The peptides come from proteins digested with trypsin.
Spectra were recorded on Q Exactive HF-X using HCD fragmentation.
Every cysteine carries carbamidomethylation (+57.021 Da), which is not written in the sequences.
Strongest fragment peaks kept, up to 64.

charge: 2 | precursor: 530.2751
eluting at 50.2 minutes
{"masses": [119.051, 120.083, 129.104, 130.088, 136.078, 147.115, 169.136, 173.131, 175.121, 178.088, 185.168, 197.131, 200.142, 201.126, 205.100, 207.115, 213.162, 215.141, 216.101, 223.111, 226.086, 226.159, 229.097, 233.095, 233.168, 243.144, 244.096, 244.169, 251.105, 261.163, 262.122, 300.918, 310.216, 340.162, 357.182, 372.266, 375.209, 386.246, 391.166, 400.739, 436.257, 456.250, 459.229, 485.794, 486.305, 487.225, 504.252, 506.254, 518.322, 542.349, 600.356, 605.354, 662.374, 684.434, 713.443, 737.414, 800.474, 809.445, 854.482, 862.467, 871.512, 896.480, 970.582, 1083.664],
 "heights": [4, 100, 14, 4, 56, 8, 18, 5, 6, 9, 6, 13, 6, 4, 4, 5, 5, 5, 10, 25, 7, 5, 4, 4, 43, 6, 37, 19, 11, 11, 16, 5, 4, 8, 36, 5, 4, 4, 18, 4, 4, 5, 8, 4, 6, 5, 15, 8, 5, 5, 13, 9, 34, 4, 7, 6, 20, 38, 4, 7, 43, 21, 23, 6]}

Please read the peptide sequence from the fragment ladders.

Neutral precursor mass: 1058.536 Da, from m/z 530.2751 at charge 2+.

y ladder (C-terminus first), start = water + proton (19.018):
y1 175.121: +156.103 = R
y(n) 518.322: +343.201 = residues left unassigned
y(n) 605.354: +87.032 = S
y(n) 662.374: +57.020 = G
y(n) 809.445: +147.071 = F
y(n) 896.480: +87.035 = S
The gap from the last y ion to the whole peptide (MH+) is 163.06, which corresponds to Y

Partial sequence: YSFGS[gap 343.201]R.

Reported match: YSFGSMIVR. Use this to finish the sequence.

MIV accounts for the 343.201 gap (calc. 343.193).
Peptide mass: 1058.522 Da (calculated).

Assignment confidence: firm, 99%
Peaks accounted for: 120.083 Imm-F; 136.078 Imm-Y; 175.121 y1; 223.111 a2; 233.095 b2-H2O; 251.105 b2; 518.322 y4; 605.354 y5; 662.374 y6; 809.445 y7; 896.480 y8
Probably mixed in: IFNELVASLNNKPK [z=3] - 147.115 y1; 244.169 y2; 261.163 b2; 372.266 y3; 375.209 b3; 504.252 b4; 600.356 y5; 713.443 y6; 800.474 y7; 871.512 y8; 970.582 y9; 1083.664 y10